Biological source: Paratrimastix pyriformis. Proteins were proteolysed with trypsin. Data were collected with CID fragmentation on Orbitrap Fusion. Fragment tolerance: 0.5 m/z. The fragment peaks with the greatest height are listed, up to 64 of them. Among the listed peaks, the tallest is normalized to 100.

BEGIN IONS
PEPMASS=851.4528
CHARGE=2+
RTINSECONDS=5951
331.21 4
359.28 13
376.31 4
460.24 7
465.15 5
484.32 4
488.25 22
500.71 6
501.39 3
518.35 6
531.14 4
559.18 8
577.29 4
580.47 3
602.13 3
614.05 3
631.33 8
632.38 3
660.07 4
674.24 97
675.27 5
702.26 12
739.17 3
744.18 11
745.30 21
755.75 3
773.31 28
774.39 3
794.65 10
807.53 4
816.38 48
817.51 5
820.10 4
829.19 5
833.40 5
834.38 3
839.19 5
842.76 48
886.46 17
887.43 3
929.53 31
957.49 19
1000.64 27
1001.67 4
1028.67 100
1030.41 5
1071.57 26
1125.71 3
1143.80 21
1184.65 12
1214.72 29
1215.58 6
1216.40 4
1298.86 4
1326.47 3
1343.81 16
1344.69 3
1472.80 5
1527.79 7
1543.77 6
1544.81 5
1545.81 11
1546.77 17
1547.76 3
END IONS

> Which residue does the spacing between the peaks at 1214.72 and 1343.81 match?
The difference is 129.09, which corresponds to glutamate (E), residue mass 129.04.

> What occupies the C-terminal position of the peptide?
It is arginine (R).

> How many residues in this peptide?
Residues: 14.

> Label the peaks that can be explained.
y4+	518.35
y5+ +L	631.33
y6+ +A	702.26
y7+ +A	773.31
y8+ +I	886.46
y9+ +A	957.49
y10+ +A	1028.67
y11+ +D	1143.80
y12+ +A	1214.72
y13+ +E	1343.81
b1+ +(tmt)-E	359.28
b2+ +E	488.25
b3+ +A	559.18
b4+ +D	674.24
b5+ +A	745.30
b6+ +A	816.38
b7+ +I	929.53
b8+ +A	1000.64
b9+ +A	1071.57
b10+ +L	1184.65
b11+ +N	1298.86
b13+ +QT	1527.79
y11-H2O+	1125.71
a1+	331.21
a2+	460.24
precursor-H2O++	842.76
y5+ isotope	632.38
b4+ isotope	675.27
y7+ isotope	774.39
b6+ isotope	817.51
y8+ isotope	887.43
b8+ isotope	1001.67
y12+ isotope	1215.58
y13+ isotope	1344.69

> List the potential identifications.
(tmt)-EEADAAIAALNQTR
Est. probability: 99%
Could also be: -

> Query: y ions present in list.
y4, y5, y6, y7, y8, y9, y10, y11, y12 and y13.

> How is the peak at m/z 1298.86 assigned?
At m/z 1298.86 the ion is b11+, which denotes the first 11 residues (EEADAAIAALN), charge 1+.